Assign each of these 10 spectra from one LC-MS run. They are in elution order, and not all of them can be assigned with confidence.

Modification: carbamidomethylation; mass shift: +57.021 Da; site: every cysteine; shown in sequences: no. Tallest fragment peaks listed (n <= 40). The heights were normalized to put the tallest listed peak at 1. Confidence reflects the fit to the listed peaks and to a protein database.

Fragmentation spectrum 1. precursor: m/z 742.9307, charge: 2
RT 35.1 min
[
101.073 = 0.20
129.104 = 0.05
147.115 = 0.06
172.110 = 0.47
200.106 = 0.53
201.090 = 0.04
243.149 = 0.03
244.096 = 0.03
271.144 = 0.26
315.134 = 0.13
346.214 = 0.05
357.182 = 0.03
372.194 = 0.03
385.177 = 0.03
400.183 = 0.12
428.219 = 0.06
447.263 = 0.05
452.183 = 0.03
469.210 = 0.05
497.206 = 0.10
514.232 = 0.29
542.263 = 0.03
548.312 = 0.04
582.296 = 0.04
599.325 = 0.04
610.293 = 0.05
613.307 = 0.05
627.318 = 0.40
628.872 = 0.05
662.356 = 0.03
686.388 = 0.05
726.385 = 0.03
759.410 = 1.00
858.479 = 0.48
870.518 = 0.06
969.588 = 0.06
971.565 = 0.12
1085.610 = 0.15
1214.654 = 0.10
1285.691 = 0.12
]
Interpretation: LN(deam)STVVKPANEAIK, 0.65
Fragment matches: 147.115 = y_1; 870.518 = y_8; 969.588 = y_9; 628.872 = y_12^2+; 686.388 = y_13^2+; 129.104 = y_1-H2O; 447.263 = b_9-H2O^2+

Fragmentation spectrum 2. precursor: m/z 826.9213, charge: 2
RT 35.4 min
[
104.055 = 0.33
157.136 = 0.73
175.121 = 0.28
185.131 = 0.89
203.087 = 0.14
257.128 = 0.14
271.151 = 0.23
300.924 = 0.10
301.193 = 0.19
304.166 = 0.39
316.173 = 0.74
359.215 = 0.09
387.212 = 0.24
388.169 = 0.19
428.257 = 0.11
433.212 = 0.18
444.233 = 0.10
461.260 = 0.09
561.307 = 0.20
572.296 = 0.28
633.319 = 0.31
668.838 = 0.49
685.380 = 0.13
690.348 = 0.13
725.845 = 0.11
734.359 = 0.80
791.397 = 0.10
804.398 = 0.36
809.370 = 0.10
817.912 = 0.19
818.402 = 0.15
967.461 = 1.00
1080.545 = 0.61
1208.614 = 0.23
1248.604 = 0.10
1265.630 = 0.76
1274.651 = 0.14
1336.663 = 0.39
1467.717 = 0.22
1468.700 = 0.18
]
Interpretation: AIMAGQIYNEKEER picked at isotope +1, 0.99
Mods: none | Residues whose order the peaks leave open: A1-I2
Fragment matches: 175.121 = y_1; 304.166 = y_2; 433.212 = y_3; 561.307 = y_4; 690.348 = y_5; 804.398 = y_6; 967.461 = y_7; 1080.545 = y_8; 1208.614 = y_9; 1265.630 = y_10; 633.319 = y_10^2+; 1336.663 = y_11; 668.838 = y_11^2+; 1467.717 = y_12; 734.359 = y_12^2+; 185.131 = b_2; 316.173 = b_3; 387.212 = b_4; 444.233 = b_5; 572.296 = b_6; 685.380 = b_7; 1248.604 = y_10-NH3; 725.845 = y_12-NH3^2+; 157.136 = a_2; 359.215 = a_4; 817.912 = precursor-NH3^2+; 203.087 = internal MA; 257.128 = internal AGQ; 388.169 = internal MAGQ; 104.055 = imm. M

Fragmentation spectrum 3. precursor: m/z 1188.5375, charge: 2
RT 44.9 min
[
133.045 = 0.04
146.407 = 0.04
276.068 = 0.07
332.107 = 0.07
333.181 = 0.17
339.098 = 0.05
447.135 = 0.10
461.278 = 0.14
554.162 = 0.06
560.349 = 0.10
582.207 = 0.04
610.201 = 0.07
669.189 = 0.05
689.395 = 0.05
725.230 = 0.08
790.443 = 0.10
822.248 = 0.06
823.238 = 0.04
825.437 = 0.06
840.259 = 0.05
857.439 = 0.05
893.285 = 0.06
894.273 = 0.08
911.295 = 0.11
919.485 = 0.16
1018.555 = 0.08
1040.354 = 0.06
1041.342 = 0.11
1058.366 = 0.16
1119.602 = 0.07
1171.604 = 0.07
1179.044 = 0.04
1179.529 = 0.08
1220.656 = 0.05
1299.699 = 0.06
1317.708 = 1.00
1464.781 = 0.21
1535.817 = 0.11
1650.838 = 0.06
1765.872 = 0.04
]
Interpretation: GNCDYDDAFPTTVETEVKGEK picked at isotope +1, 0.99
Mods: only the fixed ones | Organism: Carnobacterium divergens | Residues whose order the peaks leave open: G1-C3, G19-K21
Fragment matches: 333.181 = y_3; 461.278 = y_4; 560.349 = y_5; 689.395 = y_6; 790.443 = y_7; 919.485 = y_8; 1018.555 = y_9; 1119.602 = y_10; 1220.656 = y_11; 1317.708 = y_12; 1464.781 = y_13; 1535.817 = y_14; 1650.838 = y_15; 1765.872 = y_16; 332.107 = b_3; 447.135 = b_4; 610.201 = b_5; 725.230 = b_6; 840.259 = b_7; 911.295 = b_8; 1058.366 = b_9; 1299.699 = y_12-H2O; 822.248 = b_7-H2O; 823.238 = b_7-NH3; 893.285 = b_8-H2O; 894.273 = b_8-NH3; 1040.354 = b_9-H2O; 1041.342 = b_9-NH3; 582.207 = a_5; 1179.529 = precursor-NH3^2+; 276.068 = internal CD; 554.162 = internal CDYD; 133.045 = imm. C(cam)

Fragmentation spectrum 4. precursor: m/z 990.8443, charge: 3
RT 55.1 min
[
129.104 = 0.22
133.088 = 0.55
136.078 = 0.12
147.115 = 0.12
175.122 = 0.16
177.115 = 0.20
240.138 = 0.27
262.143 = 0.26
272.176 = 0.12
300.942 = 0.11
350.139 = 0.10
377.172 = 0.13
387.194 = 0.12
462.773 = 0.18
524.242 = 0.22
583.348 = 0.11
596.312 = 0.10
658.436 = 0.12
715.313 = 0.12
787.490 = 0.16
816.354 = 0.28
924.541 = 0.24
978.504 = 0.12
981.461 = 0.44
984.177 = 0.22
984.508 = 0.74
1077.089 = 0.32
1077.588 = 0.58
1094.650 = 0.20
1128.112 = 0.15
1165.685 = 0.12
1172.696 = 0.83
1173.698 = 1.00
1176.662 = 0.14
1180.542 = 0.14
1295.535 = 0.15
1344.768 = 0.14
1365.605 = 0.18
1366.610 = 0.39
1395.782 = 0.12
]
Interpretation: EGYIDHTPYQGAQ(deam)LTEAGLHEASILVR picked at isotope +1, 0.40; else EGYIDHTPYQ(deam)GAQLTEAGLHEASILVR picked at isotope +1, 0.30; else EGYIDHTPYQGAQLTEAGLHEASILVR picked at isotope +2, 0.15
A deamidated peptide is hard to tell from a heavier isotope of the unmodified one.
Fragment matches, taking the likeliest candidate: 175.122 = y_1; 658.436 = y_6; 924.541 = y_8; 462.773 = y_8^2+; 1094.650 = y_10; 1165.685 = y_11; 583.348 = y_11^2+; 1395.782 = y_13; 1077.588 = y_20^2+; 1128.112 = y_21^2+; 350.139 = b_3; 715.313 = b_6; 984.508 = precursor-H2O^3+; 136.078 = imm. Y

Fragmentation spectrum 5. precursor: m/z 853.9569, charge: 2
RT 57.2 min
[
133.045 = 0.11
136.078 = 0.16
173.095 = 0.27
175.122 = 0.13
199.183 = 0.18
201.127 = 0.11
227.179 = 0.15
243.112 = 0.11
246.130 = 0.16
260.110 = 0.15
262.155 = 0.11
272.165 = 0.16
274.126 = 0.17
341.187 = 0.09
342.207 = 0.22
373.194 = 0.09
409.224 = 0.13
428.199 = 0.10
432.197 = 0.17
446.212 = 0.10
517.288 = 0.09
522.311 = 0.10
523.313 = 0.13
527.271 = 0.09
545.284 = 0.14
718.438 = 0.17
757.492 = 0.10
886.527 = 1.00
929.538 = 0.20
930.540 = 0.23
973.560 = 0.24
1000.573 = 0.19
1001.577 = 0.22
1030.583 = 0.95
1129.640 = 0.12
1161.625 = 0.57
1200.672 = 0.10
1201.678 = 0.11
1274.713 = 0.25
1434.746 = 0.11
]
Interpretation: TAVCLMGSPAPVLFSR picked at isotope +1, 0.99
Mods: only the fixed ones | Residues whose order the peaks leave open: T1-A2, P9-A10, P11-V12
Fragment matches: 175.122 = y_1; 262.155 = y_2; 409.224 = y_3; 522.311 = y_4; 718.438 = y_6; 886.527 = y_8; 973.560 = y_9; 1030.583 = y_10; 1161.625 = y_11; 1274.713 = y_12; 1434.746 = y_13; 173.095 = b_2; 272.165 = b_3; 432.197 = b_4; 545.284 = b_5; 527.271 = b_5-H2O; 517.288 = a_5; 246.130 = internal CL-CO; 260.110 = internal VC; 274.126 = internal CL; 373.194 = internal VCL; 133.045 = imm. C(cam); 523.313 = y_4 M+1

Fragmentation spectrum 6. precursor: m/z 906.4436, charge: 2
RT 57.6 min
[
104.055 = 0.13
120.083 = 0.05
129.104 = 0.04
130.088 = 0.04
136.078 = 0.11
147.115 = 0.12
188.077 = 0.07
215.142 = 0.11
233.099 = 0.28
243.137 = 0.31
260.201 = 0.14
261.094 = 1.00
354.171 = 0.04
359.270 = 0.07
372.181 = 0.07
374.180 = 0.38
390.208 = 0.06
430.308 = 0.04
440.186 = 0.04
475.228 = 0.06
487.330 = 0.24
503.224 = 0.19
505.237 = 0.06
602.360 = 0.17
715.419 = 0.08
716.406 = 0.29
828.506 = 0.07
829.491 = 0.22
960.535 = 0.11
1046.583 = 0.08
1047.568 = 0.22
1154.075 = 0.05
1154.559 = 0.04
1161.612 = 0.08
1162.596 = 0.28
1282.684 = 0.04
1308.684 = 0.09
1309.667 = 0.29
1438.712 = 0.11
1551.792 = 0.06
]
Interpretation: MELEFDSMINN(deam)GAVIK, 0.99
Mods: deamidation on N11 | Organism: Carnobacterium divergens | Residues whose order the peaks leave open: M1-E2
Fragment matches: 147.115 = y_1; 260.201 = y_2; 359.270 = y_3; 430.308 = y_4; 487.330 = y_5; 602.360 = y_6; 716.406 = y_7; 829.491 = y_8; 960.535 = y_9; 1047.568 = y_10; 1162.596 = y_11; 1309.667 = y_12; 1438.712 = y_13; 1551.792 = y_14; 261.094 = b_2; 374.180 = b_3; 503.224 = b_4; 129.104 = y_1-H2O; 130.088 = y_1-NH3; 233.099 = a_2; 475.228 = a_4; 215.142 = internal EL-CO; 243.137 = internal EL; 354.171 = internal ELE-H2O; 372.181 = internal ELE; 390.208 = internal LEF; 505.237 = internal LEFD; 104.055 = imm. M; 120.083 = imm. F

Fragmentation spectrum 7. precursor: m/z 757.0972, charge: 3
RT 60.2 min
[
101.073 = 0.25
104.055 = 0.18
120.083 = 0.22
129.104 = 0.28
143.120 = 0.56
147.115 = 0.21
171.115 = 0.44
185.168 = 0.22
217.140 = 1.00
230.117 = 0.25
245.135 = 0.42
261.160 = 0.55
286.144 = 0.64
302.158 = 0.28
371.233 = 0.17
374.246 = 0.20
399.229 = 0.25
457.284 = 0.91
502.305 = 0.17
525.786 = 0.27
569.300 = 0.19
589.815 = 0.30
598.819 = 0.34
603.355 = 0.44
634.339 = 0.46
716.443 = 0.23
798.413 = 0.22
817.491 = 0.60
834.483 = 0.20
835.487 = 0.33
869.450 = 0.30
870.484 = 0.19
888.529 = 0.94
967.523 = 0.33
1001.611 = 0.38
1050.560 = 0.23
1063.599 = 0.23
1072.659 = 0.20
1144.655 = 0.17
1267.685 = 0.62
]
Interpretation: AVDLPKEDVTQAIATLTQLNK picked at isotope +1, 0.99
Mods: none | Residues whose order the peaks leave open: A1-V2, P5-V9, T10-Q11
Fragment matches: 147.115 = y_1; 261.160 = y_2; 374.246 = y_3; 502.305 = y_4; 603.355 = y_5; 716.443 = y_6; 817.491 = y_7; 888.529 = y_8; 1001.611 = y_9; 1072.659 = y_10; 171.115 = b_2; 286.144 = b_3; 399.229 = b_4; 967.523 = b_9; 598.819 = b_11^2+; 634.339 = b_12^2+; 129.104 = y_1-H2O; 1050.560 = b_10-H2O; 525.786 = b_10-H2O^2+; 589.815 = b_11-H2O^2+; 143.120 = a_2; 371.233 = a_4; 230.117 = internal TQ; 569.300 = internal PKEDV; 101.073 = imm. Q

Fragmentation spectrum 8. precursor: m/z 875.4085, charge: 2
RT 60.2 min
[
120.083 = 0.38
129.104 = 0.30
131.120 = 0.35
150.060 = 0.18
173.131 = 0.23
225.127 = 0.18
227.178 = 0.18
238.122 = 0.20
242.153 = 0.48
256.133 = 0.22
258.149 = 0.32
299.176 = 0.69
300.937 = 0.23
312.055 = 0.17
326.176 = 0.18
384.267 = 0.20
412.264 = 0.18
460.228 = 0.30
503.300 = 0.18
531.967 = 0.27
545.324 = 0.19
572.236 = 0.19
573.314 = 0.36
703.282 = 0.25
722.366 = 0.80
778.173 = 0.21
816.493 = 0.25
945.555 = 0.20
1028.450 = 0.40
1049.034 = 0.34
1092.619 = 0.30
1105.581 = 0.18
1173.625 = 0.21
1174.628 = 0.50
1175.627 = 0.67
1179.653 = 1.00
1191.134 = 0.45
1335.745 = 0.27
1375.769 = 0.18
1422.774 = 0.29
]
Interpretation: MDVDQNPEVPASFGIM, 0.55
Fragment matches: 150.060 = y_1; 722.366 = y_7; 703.282 = b_6; 1028.450 = b_9; 120.083 = imm. F

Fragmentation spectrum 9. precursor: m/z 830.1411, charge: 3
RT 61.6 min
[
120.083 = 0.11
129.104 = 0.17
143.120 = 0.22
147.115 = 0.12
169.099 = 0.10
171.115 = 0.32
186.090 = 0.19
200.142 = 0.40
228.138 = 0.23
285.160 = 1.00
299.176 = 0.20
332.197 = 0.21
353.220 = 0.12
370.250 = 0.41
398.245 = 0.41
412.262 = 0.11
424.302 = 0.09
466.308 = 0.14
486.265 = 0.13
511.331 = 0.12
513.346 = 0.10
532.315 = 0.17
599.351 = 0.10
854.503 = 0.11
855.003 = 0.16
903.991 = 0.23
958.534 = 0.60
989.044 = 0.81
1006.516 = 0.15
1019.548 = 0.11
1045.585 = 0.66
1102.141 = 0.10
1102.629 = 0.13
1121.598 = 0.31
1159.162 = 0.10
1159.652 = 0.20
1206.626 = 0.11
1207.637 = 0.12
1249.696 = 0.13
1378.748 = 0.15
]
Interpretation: VANILGISDILEKYPSEISIGQK picked at isotope +1, 0.99
Mods: none | Residues whose order the peaks leave open: V1-A2, G6-I7, S8-L11, P15-I18, S19-I20, G21-Q22
Fragment matches: 147.115 = y_1; 332.197 = y_3; 532.315 = y_5; 958.534 = y_9; 1121.598 = y_10; 1249.696 = y_11; 1378.748 = y_12; 903.991 = y_16^2+; 989.044 = y_18^2+; 1045.585 = y_19^2+; 1159.162 = y_21^2+; 171.115 = b_2; 285.160 = b_3; 398.245 = b_4; 511.331 = b_5; 129.104 = y_1-H2O; 143.120 = a_2; 370.250 = a_4; 186.090 = internal AN; 200.142 = internal NI-CO; 228.138 = internal NI; 299.176 = internal ANI; 412.262 = internal ANIL

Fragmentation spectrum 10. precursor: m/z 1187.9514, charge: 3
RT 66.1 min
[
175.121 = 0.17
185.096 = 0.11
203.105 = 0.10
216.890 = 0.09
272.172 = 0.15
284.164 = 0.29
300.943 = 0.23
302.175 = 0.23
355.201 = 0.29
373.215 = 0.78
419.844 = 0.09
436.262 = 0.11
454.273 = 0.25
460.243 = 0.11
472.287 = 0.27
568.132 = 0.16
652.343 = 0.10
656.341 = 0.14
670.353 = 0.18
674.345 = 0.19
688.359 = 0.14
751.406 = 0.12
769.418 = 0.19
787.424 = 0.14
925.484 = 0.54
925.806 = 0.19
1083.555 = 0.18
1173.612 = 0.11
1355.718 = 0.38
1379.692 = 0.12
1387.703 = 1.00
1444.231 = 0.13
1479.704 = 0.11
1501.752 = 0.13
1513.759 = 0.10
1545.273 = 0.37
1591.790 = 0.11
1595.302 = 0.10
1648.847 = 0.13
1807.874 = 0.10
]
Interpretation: TTVAVSDLPMN(deam)ALIQIEAIVSHGDGTPPQAIEDR picked at isotope +2, 0.65; else TTVAVSDLPMNALIQ(deam)IEAIVSHGDGTPPQAIEDR picked at isotope +2, 0.15; else TTVAVSDLPMNALIQIEAIVSHGDGTPPQAIEDR picked at isotope +3, 0.10
A deamidated peptide is hard to tell from a heavier isotope of the unmodified one.
Organism: Carnobacterium divergens
Fragment matches, taking the likeliest candidate: 175.121 = y_1; 925.484 = y_8; 1083.555 = y_10; 1479.704 = y_14; 203.105 = b_2; 302.175 = b_3; 373.215 = b_4; 472.287 = b_5; 674.345 = b_7; 787.424 = b_8; 185.096 = b_2-H2O; 284.164 = b_3-H2O; 355.201 = b_4-H2O; 454.273 = b_5-H2O; 656.341 = b_7-H2O; 769.418 = b_8-H2O

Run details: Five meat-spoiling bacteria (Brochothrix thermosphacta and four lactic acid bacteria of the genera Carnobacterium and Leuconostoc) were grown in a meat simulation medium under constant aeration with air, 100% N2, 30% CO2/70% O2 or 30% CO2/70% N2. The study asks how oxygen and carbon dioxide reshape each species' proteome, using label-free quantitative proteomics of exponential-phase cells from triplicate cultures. Experimental condition: material: bacterial cells; medium: meat simulation medium; time: exponential growth phase. The proteins underwent trypsin digestion. Instrument and fragmentation method: Q Exactive HF-X, HCD.